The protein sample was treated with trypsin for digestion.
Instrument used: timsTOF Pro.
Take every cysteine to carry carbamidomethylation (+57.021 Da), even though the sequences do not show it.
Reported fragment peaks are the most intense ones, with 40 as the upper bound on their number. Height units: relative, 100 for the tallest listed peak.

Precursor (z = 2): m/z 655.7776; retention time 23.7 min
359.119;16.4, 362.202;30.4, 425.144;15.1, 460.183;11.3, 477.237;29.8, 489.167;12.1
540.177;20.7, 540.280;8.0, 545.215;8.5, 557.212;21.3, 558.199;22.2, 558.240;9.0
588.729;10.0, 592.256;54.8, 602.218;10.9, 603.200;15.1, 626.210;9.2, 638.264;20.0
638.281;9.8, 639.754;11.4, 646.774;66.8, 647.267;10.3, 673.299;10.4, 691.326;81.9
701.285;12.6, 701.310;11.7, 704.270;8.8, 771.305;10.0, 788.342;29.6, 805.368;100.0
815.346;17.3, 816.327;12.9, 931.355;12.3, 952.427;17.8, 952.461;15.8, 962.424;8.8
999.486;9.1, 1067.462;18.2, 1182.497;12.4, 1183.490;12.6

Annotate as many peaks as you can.
y(3) = 362.202, y(5) = 592.256, y(6) = 691.326, y(7) = 805.368, y(8) = 952.427, y(9) = 1067.462, y(10) = 1182.497, b(3) = 359.119, y(7)-NH3 = 788.342, b(4)-NH3 = 489.167, b(5)-H2O = 602.218, b(5)-NH3 = 603.200, b(6)-H2O = 701.285, p-H2O++ = 646.774, p-NH3++ = 647.267, y(10) isotope = 1183.490

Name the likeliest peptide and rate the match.
QDDFNVDDNTK
How sure: confident, 99%